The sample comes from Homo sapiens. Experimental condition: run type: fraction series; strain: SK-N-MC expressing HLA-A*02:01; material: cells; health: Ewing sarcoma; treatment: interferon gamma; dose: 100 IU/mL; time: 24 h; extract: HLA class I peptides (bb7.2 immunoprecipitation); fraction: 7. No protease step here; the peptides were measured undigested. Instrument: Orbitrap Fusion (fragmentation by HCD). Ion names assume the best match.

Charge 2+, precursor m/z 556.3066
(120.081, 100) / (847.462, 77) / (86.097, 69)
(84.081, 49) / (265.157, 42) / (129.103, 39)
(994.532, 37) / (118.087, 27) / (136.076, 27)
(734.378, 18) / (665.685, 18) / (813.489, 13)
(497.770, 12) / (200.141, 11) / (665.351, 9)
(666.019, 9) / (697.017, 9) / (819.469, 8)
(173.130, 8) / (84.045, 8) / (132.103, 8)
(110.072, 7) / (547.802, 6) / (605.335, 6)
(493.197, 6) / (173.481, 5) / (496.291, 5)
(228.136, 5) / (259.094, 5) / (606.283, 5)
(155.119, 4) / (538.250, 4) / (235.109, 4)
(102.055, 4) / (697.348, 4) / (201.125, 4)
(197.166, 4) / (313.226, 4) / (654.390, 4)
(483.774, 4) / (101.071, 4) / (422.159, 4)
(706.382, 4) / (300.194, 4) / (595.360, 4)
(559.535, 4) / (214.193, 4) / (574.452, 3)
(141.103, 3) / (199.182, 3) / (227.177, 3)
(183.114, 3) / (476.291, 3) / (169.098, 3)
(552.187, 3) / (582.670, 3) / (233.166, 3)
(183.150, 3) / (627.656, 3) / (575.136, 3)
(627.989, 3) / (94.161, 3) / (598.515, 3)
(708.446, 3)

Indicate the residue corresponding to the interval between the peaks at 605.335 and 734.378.
The peaks are 129.043 apart, matching glutamate (E) with residue mass 129.043.

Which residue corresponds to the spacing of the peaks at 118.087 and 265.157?
The gap equals 147.070 and corresponds to phenylalanine (F), which has a residue mass of 147.068.

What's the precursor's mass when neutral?
1110.599 Da, which is the difference m/z − 1.00728 multiplied by 2.

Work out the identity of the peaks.
y1: 118.087
y2: 265.157
b3: 313.226
b4: 476.291
b5: 605.335
b6: 734.378
b7: 847.462
b8: 994.532
b8++: 497.770
a2: 214.193
a6: 706.382
a7: 819.469
internal AY: 235.109
internal EE: 259.094
internal YEE: 422.159
internal AYEE: 493.197
imm E-H2O: 84.045
imm K-NH3: 84.081
imm L/I: 86.097
imm E: 102.055
imm F: 120.081
imm Y: 136.076

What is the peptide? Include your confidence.
KIAYEEIFV, 98%